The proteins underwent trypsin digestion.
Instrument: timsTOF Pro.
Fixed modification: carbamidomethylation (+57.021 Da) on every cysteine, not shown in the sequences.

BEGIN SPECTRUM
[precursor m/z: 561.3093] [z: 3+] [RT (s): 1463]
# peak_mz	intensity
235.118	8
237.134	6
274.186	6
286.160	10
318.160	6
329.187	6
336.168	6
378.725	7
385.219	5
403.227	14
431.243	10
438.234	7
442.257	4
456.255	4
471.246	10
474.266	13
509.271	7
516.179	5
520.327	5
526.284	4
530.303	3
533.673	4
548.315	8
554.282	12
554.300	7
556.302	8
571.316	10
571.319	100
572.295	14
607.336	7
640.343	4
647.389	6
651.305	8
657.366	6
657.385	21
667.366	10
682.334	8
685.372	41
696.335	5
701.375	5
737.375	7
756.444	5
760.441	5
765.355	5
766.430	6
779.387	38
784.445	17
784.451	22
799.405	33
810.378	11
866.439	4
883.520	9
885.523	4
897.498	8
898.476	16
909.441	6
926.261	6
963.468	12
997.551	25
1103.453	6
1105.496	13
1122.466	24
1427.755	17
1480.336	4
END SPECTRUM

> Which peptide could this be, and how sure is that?
VHPHTLVVNNPAEVR
Assignment confidence: 0.99
Could also be: none close

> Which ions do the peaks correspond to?
274.186 y2
403.227 y3
474.266 y4
571.319 y5
286.160 y5(2+)
799.405 y7
898.476 y8
237.134 b2
471.246 b4
572.295 b5
685.372 b6
784.445 b7
883.520 b8
442.257 b8(2+)
997.551 b9
556.302 b10(2+)
640.343 b12(2+)
385.219 y3-18
456.255 y4-18
554.300 y5-17
1427.755 y13-18
554.282 b5-18
667.366 b6-18
766.430 b7-18
657.385 a6
756.444 a7
235.118 internal HP
336.168 internal PHT
548.315 internal PHTLV
647.389 internal PHTLVV

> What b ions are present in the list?
b2, b4, b5, b6, b7, b8, b9, b10 and b12.

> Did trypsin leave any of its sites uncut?
Count: 0.

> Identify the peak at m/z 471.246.
m/z 471.246 is identified as b4, representing the first 4 residues (VHPH), charge 1+.